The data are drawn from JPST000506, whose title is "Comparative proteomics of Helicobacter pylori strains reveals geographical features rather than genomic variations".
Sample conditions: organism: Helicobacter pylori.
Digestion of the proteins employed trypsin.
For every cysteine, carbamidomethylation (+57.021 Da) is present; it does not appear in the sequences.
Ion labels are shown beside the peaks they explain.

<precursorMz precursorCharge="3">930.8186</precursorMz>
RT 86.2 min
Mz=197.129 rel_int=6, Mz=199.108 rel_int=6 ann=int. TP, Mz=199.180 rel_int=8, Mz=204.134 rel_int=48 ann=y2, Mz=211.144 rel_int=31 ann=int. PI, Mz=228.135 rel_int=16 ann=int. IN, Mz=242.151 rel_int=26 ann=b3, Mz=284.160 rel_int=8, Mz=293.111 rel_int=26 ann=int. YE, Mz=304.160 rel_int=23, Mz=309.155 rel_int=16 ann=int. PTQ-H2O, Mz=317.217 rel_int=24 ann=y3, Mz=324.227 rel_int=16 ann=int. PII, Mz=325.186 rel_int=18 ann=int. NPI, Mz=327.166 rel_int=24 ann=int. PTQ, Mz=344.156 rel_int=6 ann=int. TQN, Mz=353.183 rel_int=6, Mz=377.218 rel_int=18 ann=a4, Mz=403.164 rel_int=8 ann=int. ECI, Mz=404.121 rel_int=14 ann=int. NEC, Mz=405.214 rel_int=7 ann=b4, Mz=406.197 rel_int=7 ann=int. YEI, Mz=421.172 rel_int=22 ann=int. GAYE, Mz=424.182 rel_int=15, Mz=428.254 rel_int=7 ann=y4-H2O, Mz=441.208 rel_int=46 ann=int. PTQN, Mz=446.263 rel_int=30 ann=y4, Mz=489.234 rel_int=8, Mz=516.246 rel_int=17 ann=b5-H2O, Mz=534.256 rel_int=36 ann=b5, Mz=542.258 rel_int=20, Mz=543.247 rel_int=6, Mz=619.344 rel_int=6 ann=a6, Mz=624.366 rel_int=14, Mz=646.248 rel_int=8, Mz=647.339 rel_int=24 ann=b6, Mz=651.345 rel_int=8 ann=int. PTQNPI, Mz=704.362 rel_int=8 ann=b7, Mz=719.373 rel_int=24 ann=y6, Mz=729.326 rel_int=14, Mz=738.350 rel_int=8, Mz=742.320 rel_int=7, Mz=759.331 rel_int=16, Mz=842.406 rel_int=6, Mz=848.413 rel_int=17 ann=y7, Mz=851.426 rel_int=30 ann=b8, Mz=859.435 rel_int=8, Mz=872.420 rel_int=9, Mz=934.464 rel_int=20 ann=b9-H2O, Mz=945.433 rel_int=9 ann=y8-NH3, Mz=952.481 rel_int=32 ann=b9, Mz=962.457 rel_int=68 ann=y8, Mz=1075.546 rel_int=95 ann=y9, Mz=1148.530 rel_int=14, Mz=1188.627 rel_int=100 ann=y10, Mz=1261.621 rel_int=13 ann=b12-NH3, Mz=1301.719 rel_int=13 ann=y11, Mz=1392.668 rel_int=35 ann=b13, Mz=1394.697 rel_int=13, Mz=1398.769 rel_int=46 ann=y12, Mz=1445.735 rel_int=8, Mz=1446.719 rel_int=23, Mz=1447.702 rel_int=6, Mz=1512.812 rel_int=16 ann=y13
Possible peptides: {"LGAYEIGFTPTQNPIIINECIELGK": 0.99}
PTMs: only the fixed ones | Molecular formula: C126H200N30O39S | Calculated mass: 2789.4310 Da | Precursor error: +1.1 ppm | Matched intensity: 80% | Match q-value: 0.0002 | Measured neutral mass: 2789.434 Da